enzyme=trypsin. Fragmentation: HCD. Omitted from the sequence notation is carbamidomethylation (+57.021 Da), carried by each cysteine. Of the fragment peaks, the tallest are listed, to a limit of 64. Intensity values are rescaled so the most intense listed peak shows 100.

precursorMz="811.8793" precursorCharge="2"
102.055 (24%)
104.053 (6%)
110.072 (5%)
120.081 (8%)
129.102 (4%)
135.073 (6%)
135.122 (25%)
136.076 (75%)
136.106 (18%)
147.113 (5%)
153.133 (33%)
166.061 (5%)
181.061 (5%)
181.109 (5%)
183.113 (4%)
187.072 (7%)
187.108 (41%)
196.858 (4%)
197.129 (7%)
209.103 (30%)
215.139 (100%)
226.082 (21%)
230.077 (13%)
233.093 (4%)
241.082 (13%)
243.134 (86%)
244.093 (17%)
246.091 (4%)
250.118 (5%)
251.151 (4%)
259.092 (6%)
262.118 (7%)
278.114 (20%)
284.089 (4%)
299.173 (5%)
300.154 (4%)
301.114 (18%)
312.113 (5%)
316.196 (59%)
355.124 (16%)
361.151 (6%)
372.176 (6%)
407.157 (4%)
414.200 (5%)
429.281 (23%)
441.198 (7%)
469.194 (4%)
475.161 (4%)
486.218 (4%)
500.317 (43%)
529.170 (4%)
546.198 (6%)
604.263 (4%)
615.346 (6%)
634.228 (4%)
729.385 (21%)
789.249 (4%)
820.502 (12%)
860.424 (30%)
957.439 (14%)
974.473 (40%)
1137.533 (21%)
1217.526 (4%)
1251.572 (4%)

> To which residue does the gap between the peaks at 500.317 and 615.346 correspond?
The residue mass of aspartate (D) is 115.027, which matches the gap of 115.029.

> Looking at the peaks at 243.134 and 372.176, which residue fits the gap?
A residue mass of 129.043, that of glutamate (E), matches the observed gap of 129.042.

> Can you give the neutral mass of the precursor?
1621.744 Da, from (m/z − 1.00728) × 2.

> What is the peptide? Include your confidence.
LEENYNMNDALYK[+6.0201] (0.99)

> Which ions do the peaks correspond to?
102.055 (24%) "E immonium"
104.053 (6%) "M immonium"
110.072 (5%) "n/a"
120.081 (8%) "n/a"
129.102 (4%) "n/a"
135.073 (6%) "n/a"
135.122 (25%) "y1-H2O"
136.076 (75%) "Y immonium"
136.106 (18%) "y1-NH3"
147.113 (5%) "n/a"
153.133 (33%) "y1"
166.061 (5%) "n/a"
181.061 (5%) "n/a"
181.109 (5%) "n/a"
183.113 (4%) "n/a"
187.072 (7%) "int(DA)"
187.108 (41%) "n/a"
196.858 (4%) "n/a"
197.129 (7%) "n/a"
209.103 (30%) "n/a"
215.139 (100%) "a2"
226.082 (21%) "int(EN-H2O)"
230.077 (13%) "int(ND)"
233.093 (4%) "n/a"
241.082 (13%) "int(EE-H2O)"
243.134 (86%) "b2"
244.093 (17%) "int(EN)"
246.091 (4%) "int(NM)"
250.118 (5%) "int(NY-CO)"
251.151 (4%) "n/a"
259.092 (6%) "int(EE)"
262.118 (7%) "n/a"
278.114 (20%) "int(NY)"
284.089 (4%) "n/a"
299.173 (5%) "y2-NH3"
300.154 (4%) "int(DAL)"
301.114 (18%) "int(NDA)"
312.113 (5%) "n/a"
316.196 (59%) "y2"
355.124 (16%) "n/a"
361.151 (6%) "n/a"
372.176 (6%) "b3"
407.157 (4%) "int(ENY)"
414.200 (5%) "int(NDAL)"
429.281 (23%) "y3"
441.198 (7%) "n/a"
469.194 (4%) "b4-NH3"
475.161 (4%) "int(NMND)"
486.218 (4%) "b4"
500.317 (43%) "y4"
529.170 (4%) "n/a"
546.198 (6%) "n/a"
604.263 (4%) "n/a"
615.346 (6%) "y5"
634.228 (4%) "n/a"
729.385 (21%) "y6"
789.249 (4%) "n/a"
820.502 (12%) "n/a"
860.424 (30%) "y7"
957.439 (14%) "y8-NH3"
974.473 (40%) "y8"
1137.533 (21%) "y9"
1217.526 (4%) "n/a"
1251.572 (4%) "y10"